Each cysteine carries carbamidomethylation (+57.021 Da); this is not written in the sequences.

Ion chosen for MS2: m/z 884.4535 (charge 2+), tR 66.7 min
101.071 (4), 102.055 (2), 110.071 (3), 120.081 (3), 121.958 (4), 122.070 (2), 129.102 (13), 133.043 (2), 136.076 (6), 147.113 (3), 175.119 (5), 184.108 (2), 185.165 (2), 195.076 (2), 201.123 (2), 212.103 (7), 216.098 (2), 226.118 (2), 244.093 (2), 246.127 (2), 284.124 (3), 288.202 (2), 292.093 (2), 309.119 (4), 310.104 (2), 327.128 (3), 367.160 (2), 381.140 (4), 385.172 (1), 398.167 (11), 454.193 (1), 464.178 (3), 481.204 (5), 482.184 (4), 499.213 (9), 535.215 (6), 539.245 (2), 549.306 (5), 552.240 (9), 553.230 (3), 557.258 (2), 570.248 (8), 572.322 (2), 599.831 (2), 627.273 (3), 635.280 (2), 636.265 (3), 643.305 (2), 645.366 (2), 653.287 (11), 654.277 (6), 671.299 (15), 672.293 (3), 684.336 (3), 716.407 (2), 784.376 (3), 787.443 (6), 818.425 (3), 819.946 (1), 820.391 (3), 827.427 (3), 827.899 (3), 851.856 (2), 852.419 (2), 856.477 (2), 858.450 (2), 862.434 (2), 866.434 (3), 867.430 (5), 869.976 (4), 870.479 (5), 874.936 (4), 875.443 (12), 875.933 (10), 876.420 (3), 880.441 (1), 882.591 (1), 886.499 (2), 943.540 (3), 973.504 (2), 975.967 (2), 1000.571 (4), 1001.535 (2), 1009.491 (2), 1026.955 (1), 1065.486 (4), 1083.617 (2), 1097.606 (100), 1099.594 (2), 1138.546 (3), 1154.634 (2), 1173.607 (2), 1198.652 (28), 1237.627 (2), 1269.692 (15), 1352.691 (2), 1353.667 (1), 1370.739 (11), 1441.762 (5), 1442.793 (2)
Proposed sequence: NPDATATPGGVAASVAAAAR, almost certain, 99%
Calculated monoisotopic mass: 1766.8911 Da; Mass error: +0.7 ppm; Measured neutral mass: 1766.892 Da; Termini: one end was not made by the enzyme; Order taken from the database: P8-G9, S14-A19
Explained peaks: 175.119 [y1] | 645.366 [y7] | 716.407 [y8] | 787.443 [y9] | 886.499 [y10] | 943.540 [y11] | 1097.606 [y13] | 549.306 [y13++] | 1198.652 [y14] | 599.831 [y14++] | 1269.692 [y15] | 1370.739 [y16] | 1441.762 [y17] | 827.427 [y19++] | 212.103 [b2] | 327.128 [b3] | 398.167 [b4] | 499.213 [b5] | 570.248 [b6] | 671.299 [b7] | 818.425 [y19-H2O++] | 195.076 [b2-NH3] | 309.119 [b3-H2O] | 310.104 [b3-NH3] | 381.140 [b4-NH3] | 481.204 [b5-H2O] | 482.184 [b5-NH3] | 552.240 [b6-H2O] | 553.230 [b6-NH3] | 653.287 [b7-H2O] | 654.277 [b7-NH3] | 184.108 [a2] | 643.305 [a7] | 875.443 [parent-H2O++] | 875.933 [parent-NH3++] | 284.124 [internal PDA] | 385.172 [internal PDAT] | 557.258 [internal PDATAT]

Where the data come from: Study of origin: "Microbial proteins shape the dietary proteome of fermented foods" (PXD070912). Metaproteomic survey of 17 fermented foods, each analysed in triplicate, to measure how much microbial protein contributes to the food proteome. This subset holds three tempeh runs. Experimental condition: material: tempeh; extract: SDS lysate, S-Trap tryptic peptides. The digesting enzyme was trypsin. Spectra from Orbitrap Exploris 480, fragmentation method HCD.